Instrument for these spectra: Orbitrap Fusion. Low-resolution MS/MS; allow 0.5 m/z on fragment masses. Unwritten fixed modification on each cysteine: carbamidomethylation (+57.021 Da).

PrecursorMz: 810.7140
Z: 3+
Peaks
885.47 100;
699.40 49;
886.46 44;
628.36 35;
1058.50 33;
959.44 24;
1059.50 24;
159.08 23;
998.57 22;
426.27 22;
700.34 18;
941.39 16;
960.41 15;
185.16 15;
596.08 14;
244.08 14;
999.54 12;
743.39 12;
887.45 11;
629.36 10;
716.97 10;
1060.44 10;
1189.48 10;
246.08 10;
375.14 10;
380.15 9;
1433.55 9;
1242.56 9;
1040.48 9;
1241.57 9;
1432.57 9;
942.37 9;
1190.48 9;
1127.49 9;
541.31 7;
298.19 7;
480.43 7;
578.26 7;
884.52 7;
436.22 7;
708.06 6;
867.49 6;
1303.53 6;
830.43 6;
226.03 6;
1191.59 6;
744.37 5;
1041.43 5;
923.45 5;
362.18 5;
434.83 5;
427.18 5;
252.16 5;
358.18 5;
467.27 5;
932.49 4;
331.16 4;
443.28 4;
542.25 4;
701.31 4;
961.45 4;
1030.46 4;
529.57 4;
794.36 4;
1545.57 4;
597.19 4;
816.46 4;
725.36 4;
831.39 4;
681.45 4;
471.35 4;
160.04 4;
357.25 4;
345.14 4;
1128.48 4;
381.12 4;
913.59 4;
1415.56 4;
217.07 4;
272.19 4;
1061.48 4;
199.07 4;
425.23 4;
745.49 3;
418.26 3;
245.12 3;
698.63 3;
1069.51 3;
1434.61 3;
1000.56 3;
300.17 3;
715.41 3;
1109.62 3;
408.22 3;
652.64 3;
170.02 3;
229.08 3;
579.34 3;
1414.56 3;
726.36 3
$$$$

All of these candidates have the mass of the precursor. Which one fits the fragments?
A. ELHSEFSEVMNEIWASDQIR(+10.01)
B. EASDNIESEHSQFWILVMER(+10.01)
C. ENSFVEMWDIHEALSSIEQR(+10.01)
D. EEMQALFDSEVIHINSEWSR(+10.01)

A, which is ELHSEFSEVMNEIWASDQIR(+10.01). The matched b and y ions number 26 for A, 5 for B, 6 for C and 2 for D.

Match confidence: 99%
Fragment matches: y1 = 185.16, y2 = 298.19, y3 = 426.27, y4 = 541.31, y5 = 628.36, y6 = 699.40, y7 = 885.47, y7(2+) = 443.28, y8 = 998.57, y9 = 1127.49, y10 = 1241.57, b3 = 380.15, b4 = 467.27, b6 = 743.39, b7 = 830.43, b8 = 959.44, b9 = 1058.50, b10 = 1189.48, b11 = 1303.53, b12 = 1432.57, b12(2+) = 716.97, y6-18 = 681.45, y7-18 = 867.49, y9-18 = 1109.62, b3-18 = 362.18, b5-18 = 578.26, b6-18 = 725.36, b8-18 = 941.39, b9-18 = 1040.48, b12-17 = 1415.56, a6 = 715.41, a9 = 1030.46, immonium W = 159.08, y3 M+1 = 427.18, b5-18 M+1 = 579.34, y5 M+1 = 629.36, y6 M+1 = 700.34, b6 M+1 = 744.37, b7 M+1 = 831.39, y7 M+1 = 886.46, b8-18 M+1 = 942.37, b8 M+1 = 960.41, y8 M+1 = 999.54, b9-18 M+1 = 1041.43, b9 M+1 = 1059.50, y9 M+1 = 1128.48, b10 M+1 = 1190.48, b12 M+1 = 1433.55